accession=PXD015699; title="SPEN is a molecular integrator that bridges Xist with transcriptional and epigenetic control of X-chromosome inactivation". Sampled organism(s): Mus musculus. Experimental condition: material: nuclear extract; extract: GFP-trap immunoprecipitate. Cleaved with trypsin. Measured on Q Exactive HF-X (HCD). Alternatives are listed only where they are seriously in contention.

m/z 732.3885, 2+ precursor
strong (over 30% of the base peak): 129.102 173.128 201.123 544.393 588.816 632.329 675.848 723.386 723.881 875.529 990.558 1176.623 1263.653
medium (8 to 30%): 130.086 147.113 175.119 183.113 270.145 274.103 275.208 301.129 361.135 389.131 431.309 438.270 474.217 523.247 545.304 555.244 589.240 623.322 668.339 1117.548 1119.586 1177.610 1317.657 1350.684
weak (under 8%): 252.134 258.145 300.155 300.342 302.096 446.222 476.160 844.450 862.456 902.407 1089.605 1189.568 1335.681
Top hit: LSSGEDTTELRKK (99%)
Elemental formula: C60H106N18O24 | Theoretical neutral mass: 1462.7627 Da | Precursor mass error: -0.2 ppm | Matched intensity: 83% | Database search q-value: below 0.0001 | Protein: RNA-binding protein 27 (Rbm27, Q5SFM8) | Position in protein: 914-926 | Organism: Mus musculus | Stretches of unproven order: G4-E5, T7-E9
Assignments:
147.113 → y1
275.208 → y2
431.309 → y3
544.393 → y4
875.529 → y7
438.270 → y7^2
990.558 → y8
1176.623 → y10
588.816 → y10^2
1263.653 → y11
632.329 → y11^2
1350.684 → y12
675.848 → y12^2
201.123 → b2
474.217 → b5
589.240 → b6
1189.568 → b11
1317.657 → b12
129.102 → y1-18
130.086 → y1-17
623.322 → y11-18^2
183.113 → b2-18
270.145 → b3-18
173.128 → a2
446.222 → a5
723.386 → parent-18^2
723.881 → parent-17^2
274.103 → internal-SGE
302.096 → internal-GED
361.135 → internal-SSGE
389.131 → internal-SGED